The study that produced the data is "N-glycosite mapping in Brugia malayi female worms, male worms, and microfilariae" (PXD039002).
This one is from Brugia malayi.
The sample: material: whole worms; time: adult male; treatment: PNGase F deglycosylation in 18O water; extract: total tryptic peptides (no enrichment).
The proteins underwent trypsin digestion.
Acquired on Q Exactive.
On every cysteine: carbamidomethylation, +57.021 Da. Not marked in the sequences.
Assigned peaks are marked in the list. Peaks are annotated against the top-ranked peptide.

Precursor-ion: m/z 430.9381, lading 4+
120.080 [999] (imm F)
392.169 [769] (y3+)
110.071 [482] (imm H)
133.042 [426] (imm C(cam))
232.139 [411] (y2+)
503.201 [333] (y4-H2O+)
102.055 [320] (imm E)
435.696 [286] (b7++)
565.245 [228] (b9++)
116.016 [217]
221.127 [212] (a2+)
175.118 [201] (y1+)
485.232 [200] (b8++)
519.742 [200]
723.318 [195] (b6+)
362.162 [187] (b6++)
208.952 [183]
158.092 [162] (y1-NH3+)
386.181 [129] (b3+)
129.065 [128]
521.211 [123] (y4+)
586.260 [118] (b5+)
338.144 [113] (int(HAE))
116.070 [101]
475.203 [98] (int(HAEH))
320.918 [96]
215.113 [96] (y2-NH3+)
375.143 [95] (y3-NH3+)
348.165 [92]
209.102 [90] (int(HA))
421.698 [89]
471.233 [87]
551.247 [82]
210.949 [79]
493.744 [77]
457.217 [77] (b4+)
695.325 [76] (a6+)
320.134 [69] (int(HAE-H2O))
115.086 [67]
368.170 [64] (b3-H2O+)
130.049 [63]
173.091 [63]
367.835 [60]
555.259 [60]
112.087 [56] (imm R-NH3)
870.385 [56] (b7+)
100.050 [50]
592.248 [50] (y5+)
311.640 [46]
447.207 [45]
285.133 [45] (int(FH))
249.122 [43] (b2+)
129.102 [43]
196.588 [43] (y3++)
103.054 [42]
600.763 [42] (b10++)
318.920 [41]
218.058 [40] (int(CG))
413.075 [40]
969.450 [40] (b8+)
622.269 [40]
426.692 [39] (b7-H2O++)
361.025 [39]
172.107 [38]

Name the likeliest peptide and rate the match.
TFHAEHFVCAECGR
How sure: 99%

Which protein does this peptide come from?
BMA-PXL-1, isoform d (Bma-pxl-1, A0A0K0J619), residues 246 to 259.